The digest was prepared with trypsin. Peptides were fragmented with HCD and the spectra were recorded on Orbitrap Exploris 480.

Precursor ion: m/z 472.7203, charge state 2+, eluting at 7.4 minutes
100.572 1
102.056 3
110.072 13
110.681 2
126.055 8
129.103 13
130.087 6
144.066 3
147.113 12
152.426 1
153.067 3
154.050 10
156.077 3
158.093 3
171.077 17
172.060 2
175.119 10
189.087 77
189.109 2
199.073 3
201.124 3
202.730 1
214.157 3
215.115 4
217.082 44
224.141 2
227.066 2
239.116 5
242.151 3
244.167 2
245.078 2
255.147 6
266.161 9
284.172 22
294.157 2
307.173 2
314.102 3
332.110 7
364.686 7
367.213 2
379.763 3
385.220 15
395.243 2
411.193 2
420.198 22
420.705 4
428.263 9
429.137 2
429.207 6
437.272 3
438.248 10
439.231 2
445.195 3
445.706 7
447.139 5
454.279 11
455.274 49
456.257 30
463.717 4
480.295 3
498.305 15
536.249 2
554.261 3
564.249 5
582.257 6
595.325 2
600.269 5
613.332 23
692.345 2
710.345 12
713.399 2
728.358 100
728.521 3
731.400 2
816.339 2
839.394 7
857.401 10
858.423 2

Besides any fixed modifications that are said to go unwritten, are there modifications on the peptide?
No modifications to list.

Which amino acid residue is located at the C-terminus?
The residue is lysine (K).

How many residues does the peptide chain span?
8 residues in total.

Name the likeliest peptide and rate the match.
SEDDLTHK
Estimated probability: 99%

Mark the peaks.
imm E at 102.06, imm H at 110.07, y1-H2O at 129.10, y1-NH3 at 130.09, y1 at 147.11, a2 at 189.09, b2-H2O at 199.07, b2 at 217.08, int. ED-H2O at 227.07, int. TH at 239.12, int. ED at 245.08, y2-H2O at 266.16, y2 at 284.17, y5²⁺ at 307.17, b3-H2O at 314.10, b3 at 332.11, y6²⁺ at 364.69, y3-H2O at 367.21, y3 at 385.22, y7-H2O²⁺ at 420.20, y7²⁺ at 429.21, int. DDLT at 445.20, b4 at 447.14, p-H2O²⁺ at 463.72, y4-H2O at 480.30, y4 at 498.31, y5-H2O at 595.33, y5 at 613.33, y6-H2O at 710.35, y6 at 728.36, y7-H2O at 839.39, y7 at 857.40

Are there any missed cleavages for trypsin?
No, none.

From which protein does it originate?
DNA-directed RNA polymerase subunit Rpo1N (rpoA1, Q6LXI8, Methanococcus maripaludis), residues 234 to 241.

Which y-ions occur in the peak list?
y1, y2, y3, y4, y5, y6 and y7.